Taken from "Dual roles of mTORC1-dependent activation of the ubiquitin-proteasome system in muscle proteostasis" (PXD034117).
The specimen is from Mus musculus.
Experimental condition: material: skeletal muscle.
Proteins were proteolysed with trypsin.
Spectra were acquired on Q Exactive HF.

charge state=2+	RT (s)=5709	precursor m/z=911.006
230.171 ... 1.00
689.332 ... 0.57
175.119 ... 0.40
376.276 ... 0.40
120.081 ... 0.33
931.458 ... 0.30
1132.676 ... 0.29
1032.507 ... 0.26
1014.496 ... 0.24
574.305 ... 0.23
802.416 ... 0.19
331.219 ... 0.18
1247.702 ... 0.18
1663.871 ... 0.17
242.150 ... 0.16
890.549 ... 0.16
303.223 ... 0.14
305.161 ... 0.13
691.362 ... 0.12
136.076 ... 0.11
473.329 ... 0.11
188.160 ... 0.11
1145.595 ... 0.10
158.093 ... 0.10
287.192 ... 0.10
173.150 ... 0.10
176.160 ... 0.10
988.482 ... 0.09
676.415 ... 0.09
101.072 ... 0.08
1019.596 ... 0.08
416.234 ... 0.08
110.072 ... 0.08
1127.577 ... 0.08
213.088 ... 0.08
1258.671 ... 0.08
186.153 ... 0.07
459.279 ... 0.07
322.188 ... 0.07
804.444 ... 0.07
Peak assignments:
y1 +R 175.119
y2 +F 322.188
y5 +LQL 676.415
y7 +TI 890.549
y8 +E 1019.596
y9 +I 1132.676
y10 +D 1247.702
b1 +[TMT6plex]-T 331.219
b2 +Q 459.279
b3 +D 574.305
b4 +D 689.332
b5 +I 802.416
b6 +E 931.458
b7 +T 1032.507
b8 +I 1145.595
b9 +L 1258.671
y1-NH3 158.093
y2-NH3 305.161
b7-H2O 1014.496
b8-H2O 1127.577
a1 303.223
int. LQ 242.150
imm(Q) 101.072
imm(F) 120.081
cleaved tag 230.171
Top hit: [TMT6plex]-TQDDIETILQLFR (confidence 0.99)
Formula: C78[13C]4H134N19[15N]O26
Theoretical neutral mass: 1819.9883 Da
Bonds covered: 11 of 12